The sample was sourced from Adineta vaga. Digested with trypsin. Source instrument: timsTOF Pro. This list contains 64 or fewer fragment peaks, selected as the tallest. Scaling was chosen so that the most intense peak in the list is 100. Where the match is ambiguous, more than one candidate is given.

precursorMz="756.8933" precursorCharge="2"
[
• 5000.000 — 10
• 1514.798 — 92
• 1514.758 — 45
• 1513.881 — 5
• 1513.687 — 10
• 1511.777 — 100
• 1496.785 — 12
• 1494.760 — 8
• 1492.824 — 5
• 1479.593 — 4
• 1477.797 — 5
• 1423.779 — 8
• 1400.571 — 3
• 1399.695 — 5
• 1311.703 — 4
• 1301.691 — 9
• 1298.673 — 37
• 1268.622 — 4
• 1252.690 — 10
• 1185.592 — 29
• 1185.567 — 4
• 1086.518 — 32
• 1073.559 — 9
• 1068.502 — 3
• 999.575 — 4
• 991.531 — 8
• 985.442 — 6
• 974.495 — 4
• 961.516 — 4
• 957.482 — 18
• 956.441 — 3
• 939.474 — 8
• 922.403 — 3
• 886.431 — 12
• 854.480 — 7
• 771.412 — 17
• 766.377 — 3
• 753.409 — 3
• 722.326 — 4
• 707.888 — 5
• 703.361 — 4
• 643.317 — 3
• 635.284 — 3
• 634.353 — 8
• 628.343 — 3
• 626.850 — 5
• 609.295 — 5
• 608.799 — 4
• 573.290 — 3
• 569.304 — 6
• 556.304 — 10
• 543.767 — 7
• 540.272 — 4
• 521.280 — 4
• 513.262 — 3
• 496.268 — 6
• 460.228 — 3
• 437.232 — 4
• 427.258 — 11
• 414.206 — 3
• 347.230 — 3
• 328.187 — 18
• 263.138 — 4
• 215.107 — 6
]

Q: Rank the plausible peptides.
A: DVLVEADHTWTVK (99%)

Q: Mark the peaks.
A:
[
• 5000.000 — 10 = n/a
• 1514.798 — 92 = n/a
• 1514.758 — 45 = n/a
• 1513.881 — 5 = n/a
• 1513.687 — 10 = n/a
• 1511.777 — 100 = n/a
• 1496.785 — 12 = n/a
• 1494.760 — 8 = n/a
• 1492.824 — 5 = n/a
• 1479.593 — 4 = n/a
• 1477.797 — 5 = n/a
• 1423.779 — 8 = n/a
• 1400.571 — 3 = n/a
• 1399.695 — 5 = n/a
• 1311.703 — 4 = n/a
• 1301.691 — 9 = n/a
• 1298.673 — 37 = y11
• 1268.622 — 4 = n/a
• 1252.690 — 10 = n/a
• 1185.592 — 29 = y10
• 1185.567 — 4 = n/a
• 1086.518 — 32 = y9
• 1073.559 — 9 = n/a
• 1068.502 — 3 = y9-H2O
• 999.575 — 4 = n/a
• 991.531 — 8 = n/a
• 985.442 — 6 = n/a
• 974.495 — 4 = n/a
• 961.516 — 4 = n/a
• 957.482 — 18 = y8
• 956.441 — 3 = n/a
• 939.474 — 8 = y8-H2O
• 922.403 — 3 = n/a
• 886.431 — 12 = y7
• 854.480 — 7 = n/a
• 771.412 — 17 = y6
• 766.377 — 3 = n/a
• 753.409 — 3 = y6-H2O
• 722.326 — 4 = n/a
• 707.888 — 5 = n/a
• 703.361 — 4 = n/a
• 643.317 — 3 = n/a
• 635.284 — 3 = n/a
• 634.353 — 8 = y5
• 628.343 — 3 = n/a
• 626.850 — 5 = n/a
• 609.295 — 5 = n/a
• 608.799 — 4 = n/a
• 573.290 — 3 = n/a
• 569.304 — 6 = n/a
• 556.304 — 10 = b5
• 543.767 — 7 = y9²⁺
• 540.272 — 4 = n/a
• 521.280 — 4 = n/a
• 513.262 — 3 = n/a
• 496.268 — 6 = n/a
• 460.228 — 3 = n/a
• 437.232 — 4 = n/a
• 427.258 — 11 = b4
• 414.206 — 3 = n/a
• 347.230 — 3 = y3
• 328.187 — 18 = b3
• 263.138 — 4 = n/a
• 215.107 — 6 = b2
]

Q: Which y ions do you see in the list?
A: y3, y5, y6, y7, y8, y9, y10 and y11.

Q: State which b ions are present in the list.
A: b2, b3, b4 and b5.